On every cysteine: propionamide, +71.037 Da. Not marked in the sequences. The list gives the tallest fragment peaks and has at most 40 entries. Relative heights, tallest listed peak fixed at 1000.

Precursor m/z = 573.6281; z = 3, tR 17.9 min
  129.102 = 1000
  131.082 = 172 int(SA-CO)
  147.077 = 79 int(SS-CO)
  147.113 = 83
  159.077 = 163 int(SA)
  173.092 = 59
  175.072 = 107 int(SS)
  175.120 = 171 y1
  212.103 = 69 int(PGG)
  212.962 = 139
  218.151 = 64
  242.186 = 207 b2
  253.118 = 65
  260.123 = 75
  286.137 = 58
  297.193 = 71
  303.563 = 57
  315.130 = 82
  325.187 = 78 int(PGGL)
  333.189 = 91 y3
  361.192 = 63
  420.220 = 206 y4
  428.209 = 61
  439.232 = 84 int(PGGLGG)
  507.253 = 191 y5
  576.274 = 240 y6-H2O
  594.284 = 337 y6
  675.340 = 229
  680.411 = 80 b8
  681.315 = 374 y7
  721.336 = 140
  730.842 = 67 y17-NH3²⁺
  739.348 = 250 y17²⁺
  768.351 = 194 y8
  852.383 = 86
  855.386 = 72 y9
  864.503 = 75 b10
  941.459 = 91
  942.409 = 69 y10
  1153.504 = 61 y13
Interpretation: LKPGGLGGPSSSSSSSSAR (confident, 98%)
Elemental formula: C69H119N23O28 | Theoretical neutral mass: 1717.8595 Da | Explained intensity: 59% | Cleavages seen: 12 of 18 | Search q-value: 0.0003 | Organism: Bos taurus | Neutral mass: 1717.862 Da | Residues the ladder does not order: L1-K2, P3-L6, S17-A18

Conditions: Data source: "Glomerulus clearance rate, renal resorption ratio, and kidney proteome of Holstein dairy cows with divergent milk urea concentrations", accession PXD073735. Sample species: Bos taurus. The sample: strain: German Holstein; material: kidney cortex and medulla; medium: total mixed ration, 15% crude protein. Proteins were proteolysed with trypsin. MS instrument: Q Exactive HF.